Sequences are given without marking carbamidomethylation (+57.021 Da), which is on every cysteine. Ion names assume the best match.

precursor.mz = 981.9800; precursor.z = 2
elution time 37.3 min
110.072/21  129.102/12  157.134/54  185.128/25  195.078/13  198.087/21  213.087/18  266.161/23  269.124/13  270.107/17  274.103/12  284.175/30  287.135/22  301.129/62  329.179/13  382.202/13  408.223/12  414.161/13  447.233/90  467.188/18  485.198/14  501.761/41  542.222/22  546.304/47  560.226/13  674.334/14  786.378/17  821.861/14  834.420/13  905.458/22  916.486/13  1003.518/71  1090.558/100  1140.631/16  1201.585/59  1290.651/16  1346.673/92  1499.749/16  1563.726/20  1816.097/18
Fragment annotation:
284.18 y2
447.23 y3
546.30 y4
916.49 y7
1003.52 y8
1090.56 y9
1346.67 y12
185.13 b2
329.18 b4
129.10 y1-H2O
266.16 y2-H2O
786.38 y6-NH3
1201.59 y10-NH3
382.20 b5-H2O
157.13 a2
269.12 int AQS-H2O
274.10 int SEG
287.14 int AQS
301.13 int YH
110.07 Imm-H
First choice: AIGSASEGAQSSLQEVYHK selected as M+1, probable
Modified residues: none | Chemical formula: C83H132N24O31 | Calculated monoisotopic mass: 1960.9490 Da | Explained intensity: 69% | Backbone bonds with an ion: 9 of 18 | Protein match: Proteasome subunit alpha type-5 (PSMA5, P28066) | Location: 169-187 | Observed mass: 1961.945 Da (M+1 peak)

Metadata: Origin (species): Homo sapiens. The digest was prepared with trypsin. The fragments were produced by HCD.